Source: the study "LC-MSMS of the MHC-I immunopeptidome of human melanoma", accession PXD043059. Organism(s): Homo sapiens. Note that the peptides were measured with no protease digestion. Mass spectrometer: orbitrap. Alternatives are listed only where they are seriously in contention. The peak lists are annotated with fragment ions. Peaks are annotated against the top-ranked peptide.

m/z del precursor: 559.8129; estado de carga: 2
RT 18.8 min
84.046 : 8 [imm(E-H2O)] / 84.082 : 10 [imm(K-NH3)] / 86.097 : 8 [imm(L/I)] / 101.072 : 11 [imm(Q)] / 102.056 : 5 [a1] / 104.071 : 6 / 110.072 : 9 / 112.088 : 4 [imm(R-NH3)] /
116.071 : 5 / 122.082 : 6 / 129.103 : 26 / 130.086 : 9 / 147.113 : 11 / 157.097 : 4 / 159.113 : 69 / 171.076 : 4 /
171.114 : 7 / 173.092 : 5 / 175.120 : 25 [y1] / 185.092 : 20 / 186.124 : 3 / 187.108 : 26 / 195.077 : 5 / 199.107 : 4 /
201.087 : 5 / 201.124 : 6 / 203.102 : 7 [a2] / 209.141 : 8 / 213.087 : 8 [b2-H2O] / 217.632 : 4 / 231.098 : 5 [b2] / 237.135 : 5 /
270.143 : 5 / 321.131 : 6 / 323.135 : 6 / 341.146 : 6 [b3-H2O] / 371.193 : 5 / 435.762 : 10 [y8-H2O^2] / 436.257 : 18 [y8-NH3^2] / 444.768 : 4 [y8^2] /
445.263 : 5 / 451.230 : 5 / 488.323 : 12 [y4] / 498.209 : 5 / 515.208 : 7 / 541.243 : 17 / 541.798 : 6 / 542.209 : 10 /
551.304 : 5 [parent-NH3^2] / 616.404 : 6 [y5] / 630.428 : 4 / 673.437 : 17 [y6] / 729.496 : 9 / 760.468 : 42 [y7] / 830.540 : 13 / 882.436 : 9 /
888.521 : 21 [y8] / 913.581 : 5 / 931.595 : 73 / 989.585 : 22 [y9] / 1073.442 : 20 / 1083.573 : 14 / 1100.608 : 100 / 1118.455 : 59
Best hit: ETQSGKTVIR
How sure: 99%
Modified residues: none
Chemical formula: C46H83N15O17
Monoisotopic mass: 1117.6091 Da
Share of listed intensity explained: 29%
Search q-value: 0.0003
Residues whose order the peaks leave open: T7-I9